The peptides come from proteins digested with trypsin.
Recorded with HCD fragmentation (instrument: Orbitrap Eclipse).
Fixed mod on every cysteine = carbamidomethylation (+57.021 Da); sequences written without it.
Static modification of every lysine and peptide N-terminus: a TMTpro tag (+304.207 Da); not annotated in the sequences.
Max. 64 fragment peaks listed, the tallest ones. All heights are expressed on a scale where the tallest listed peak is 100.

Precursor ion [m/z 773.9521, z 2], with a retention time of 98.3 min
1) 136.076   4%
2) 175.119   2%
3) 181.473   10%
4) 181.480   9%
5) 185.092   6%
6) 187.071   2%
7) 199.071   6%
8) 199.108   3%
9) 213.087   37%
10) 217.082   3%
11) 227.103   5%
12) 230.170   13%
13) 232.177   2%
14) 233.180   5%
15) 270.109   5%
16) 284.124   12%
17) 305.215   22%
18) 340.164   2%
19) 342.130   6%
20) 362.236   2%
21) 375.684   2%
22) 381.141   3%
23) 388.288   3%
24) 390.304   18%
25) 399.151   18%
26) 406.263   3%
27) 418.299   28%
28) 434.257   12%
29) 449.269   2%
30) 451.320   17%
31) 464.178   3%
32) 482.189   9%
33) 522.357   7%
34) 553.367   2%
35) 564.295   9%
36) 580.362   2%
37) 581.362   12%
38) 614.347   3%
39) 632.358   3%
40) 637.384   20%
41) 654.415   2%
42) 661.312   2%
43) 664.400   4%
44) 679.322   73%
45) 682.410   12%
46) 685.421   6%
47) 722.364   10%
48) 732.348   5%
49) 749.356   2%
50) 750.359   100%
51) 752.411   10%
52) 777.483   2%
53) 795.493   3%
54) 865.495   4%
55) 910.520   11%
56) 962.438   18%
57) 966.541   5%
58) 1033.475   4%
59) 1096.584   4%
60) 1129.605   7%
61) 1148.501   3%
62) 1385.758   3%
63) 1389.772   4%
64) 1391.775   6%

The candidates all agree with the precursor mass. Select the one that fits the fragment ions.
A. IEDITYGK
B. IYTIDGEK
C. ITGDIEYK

B fits best.

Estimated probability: 99%
Explained peaks: immonium Y (136.076), whole tag (305.215), a1 (390.304), b1 (418.299), y1 (451.320), a2 (553.367), y2 (580.362), b2 (581.362), y3 (637.384), a3 (654.415), b3-H2O (664.400), b3 (682.410), y4 (752.411), b4-H2O (777.483), b4 (795.493), y5 (865.495), b5 (910.520), y6 (966.541), b7 (1096.584), y7 (1129.605)